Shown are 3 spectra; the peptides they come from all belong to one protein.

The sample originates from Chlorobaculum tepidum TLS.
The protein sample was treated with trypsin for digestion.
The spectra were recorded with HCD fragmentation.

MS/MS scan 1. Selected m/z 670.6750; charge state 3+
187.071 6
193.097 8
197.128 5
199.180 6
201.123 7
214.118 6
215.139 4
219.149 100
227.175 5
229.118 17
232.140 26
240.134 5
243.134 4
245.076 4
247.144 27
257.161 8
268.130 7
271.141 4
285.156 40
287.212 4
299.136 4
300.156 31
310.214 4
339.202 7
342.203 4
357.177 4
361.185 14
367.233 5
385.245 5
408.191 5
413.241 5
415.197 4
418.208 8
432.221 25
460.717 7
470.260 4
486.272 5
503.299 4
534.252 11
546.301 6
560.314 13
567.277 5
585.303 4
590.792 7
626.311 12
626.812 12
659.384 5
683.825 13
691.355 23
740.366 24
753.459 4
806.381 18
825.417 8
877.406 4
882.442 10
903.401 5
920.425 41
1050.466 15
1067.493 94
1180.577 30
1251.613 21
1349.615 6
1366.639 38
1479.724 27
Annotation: 232.140 (y2 +GR) | 432.221 (y4 +AE) | 560.314 (y5 +K) | 691.355 (y6 +M) | 806.381 (y7 +D) | 920.425 (y8 +N) | 460.717 (y8²⁺) | 1067.493 (y9 +F) | 534.252 (y9²⁺) | 1180.577 (y10 +I) | 590.792 (y10²⁺) | 1251.613 (y11 +A) | 626.311 (y11²⁺) | 1366.639 (y12 +D) | 683.825 (y12²⁺) | 1479.724 (y13 +L) | 740.366 (y13²⁺) | 882.442 (y16²⁺ +NGI) | 247.144 (b2 +FV) | 361.185 (b3 +N) | 418.208 (b4 +G) | 825.417 (b15²⁺) | 415.197 (y4-NH3) | 903.401 (y8-NH3) | 1050.466 (y9-NH3) | 1349.615 (y12-NH3) | 219.149 (a2) | 187.071 (int(DA)) | 199.180 (int(IL-CO)) | 201.123 (int(LD-CO)) | 214.118 (int(VN)) | 227.175 (int(IL)) | 229.118 (int(LD)) | 271.141 (int(VNG)) | 285.156 (int(NGI)) | 300.156 (int(LDA)) | 342.203 (int(ILD)) | 413.241 (int(ILDA)) | 626.812 (y11²⁺ isotope)
Interpretation: FVNGILDAIFNDMKAEGR (very strong, 99%)

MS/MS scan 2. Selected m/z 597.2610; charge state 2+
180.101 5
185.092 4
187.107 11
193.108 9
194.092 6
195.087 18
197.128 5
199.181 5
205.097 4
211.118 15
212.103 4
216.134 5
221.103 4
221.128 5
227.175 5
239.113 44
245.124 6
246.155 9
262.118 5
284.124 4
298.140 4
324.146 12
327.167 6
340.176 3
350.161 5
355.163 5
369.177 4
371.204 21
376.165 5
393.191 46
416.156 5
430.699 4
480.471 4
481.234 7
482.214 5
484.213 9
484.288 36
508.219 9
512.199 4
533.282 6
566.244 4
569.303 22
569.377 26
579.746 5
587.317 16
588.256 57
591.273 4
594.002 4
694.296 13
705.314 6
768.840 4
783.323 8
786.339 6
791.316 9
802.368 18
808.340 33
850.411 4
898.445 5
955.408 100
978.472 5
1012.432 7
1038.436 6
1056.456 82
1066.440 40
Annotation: 393.191 (y3 +MSR) | 508.219 (y4 +D) | 694.296 (y5 +W) | 808.340 (y6 +N) | 955.408 (y7 +F) | 1056.456 (y8 +T) | 239.113 (b2 +HT) | 245.124 (y2-NH3) | 376.165 (y3-NH3) | 791.316 (y6-NH3) | 1038.436 (y8-H2O) | 221.103 (b2-H2O) | 482.214 (b4-H2O) | 783.323 (b6-H2O) | 211.118 (a2) | 588.256 (precursor-H2O²⁺) | 262.118 (int(FN)) | 416.156 (int(NWD))
Interpretation: HTFNWDMSR (very strong, 99%)

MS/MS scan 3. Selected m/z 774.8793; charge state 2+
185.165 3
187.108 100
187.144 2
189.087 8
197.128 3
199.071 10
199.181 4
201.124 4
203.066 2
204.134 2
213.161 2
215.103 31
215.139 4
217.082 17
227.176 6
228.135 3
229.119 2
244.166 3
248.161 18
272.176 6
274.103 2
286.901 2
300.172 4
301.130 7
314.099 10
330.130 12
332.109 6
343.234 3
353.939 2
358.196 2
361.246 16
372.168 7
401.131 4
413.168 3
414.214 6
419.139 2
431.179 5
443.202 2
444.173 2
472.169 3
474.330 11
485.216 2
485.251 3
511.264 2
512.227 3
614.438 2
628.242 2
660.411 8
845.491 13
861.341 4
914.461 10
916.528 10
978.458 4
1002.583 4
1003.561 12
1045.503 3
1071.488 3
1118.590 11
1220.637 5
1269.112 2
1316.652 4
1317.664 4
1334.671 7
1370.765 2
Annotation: 248.161 (y2 +TK) | 361.246 (y3 +L) | 474.330 (y4 +L) | 660.411 (y5 +W) | 845.491 (y7 +AN) | 916.528 (y8 +A) | 1003.561 (y9 +S) | 1118.590 (y10 +D) | 1334.671 (y12 +DT) | 215.103 (b2 +DV) | 330.130 (b3 +D) | 431.179 (b4 +T) | 343.234 (y3-H2O) | 1316.652 (y12-H2O) | 413.168 (b4-H2O) | 187.108 (a2) | 187.144 (int(LT-CO)) | 189.087 (int(DT-CO)) | 197.128 (int(LT-H2O)) | 199.071 (int(DT-H2O)) | 199.181 (int(LL-CO)) | 203.066 (int(DS)) | 215.139 (int(LT)) | 217.082 (int(DT)) | 227.176 (int(LL)) | 272.176 (int(WL-CO)) | 274.103 (int(DSA)) | 300.172 (int(WL)) | 301.130 (int(NW)) | 314.099 (int(DTD-H2O)) | 332.109 (int(DTD)) | 372.168 (int(ANW)) | 414.214 (int(NWL)) | 443.202 (int(AANW)) | 485.251 (int(ANWL)) | 1317.664 (y12-H2O isotope)
Interpretation: DVDTDSAANWLLTK (very strong, 99%)

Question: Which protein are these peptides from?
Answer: Transcription antitermination protein NusB (nusB, Q8KBS4).

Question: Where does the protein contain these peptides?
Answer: DVDTDSAANWLLTK (23-36), HTFNWDMSR (69-77), FVNGILDAIFNDMKAEGR (124-141).

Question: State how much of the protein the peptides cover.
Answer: Residues covered: 41; residues in the protein: 164; coverage: 25%.